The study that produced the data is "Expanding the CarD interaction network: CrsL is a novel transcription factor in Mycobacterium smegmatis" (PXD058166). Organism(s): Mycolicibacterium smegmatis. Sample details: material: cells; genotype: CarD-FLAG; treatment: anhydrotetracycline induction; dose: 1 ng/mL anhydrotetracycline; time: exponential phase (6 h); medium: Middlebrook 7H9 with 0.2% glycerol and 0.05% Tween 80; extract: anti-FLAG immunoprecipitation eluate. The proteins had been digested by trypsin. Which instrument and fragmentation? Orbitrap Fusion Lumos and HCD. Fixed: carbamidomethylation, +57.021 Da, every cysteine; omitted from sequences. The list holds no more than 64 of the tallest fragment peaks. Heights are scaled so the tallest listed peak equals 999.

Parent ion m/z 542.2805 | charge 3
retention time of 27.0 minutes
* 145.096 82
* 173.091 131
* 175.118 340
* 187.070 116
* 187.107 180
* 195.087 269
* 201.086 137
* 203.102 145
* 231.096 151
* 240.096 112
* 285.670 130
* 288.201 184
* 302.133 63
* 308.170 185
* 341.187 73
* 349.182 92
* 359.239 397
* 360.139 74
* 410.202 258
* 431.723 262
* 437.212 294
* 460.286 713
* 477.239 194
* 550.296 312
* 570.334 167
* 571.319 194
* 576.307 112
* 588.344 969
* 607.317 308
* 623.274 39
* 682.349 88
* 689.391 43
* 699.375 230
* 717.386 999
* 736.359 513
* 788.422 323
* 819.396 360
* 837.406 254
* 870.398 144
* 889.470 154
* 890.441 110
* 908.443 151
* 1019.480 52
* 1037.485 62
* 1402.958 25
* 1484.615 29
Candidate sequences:
1. GHIELGETAEQTAIR (prob. 0.99)
Modified residues: none
Calculated monoisotopic mass: 1623.8216 Da
Share of listed intensity explained: 85%
Observed mass: 1623.820 Da
Order not shown by the fragments: G1-H2
Assignments: y6 at 717.386 | y5 at 588.344 | y4 at 460.286 | b7 at 736.359 | y3 at 359.239 | b8-18 at 819.396 | y1 at 175.118 | y7 at 788.422 | b5 at 550.296 | b6 at 607.317 | b4 at 437.212 | b2 at 195.087 | b8-18^2+ at 410.202 | b8 at 837.406 | y6-18 at 699.375 | y5-17 at 571.319 | b3 at 308.170 | y2 at 288.201 | y5-18 at 570.334 | y8 at 889.470 | int(ET) at 231.096 | b9 at 908.443 | int(ET-28) at 203.102 | int(AE) at 201.086 | int(TA) at 173.091 | y5-18^2+ at 285.670 | int(GE) at 187.070 | int(TA-28) at 145.096 | int(ETA) at 302.133 | b10 at 1037.485 | b10-18 at 1019.480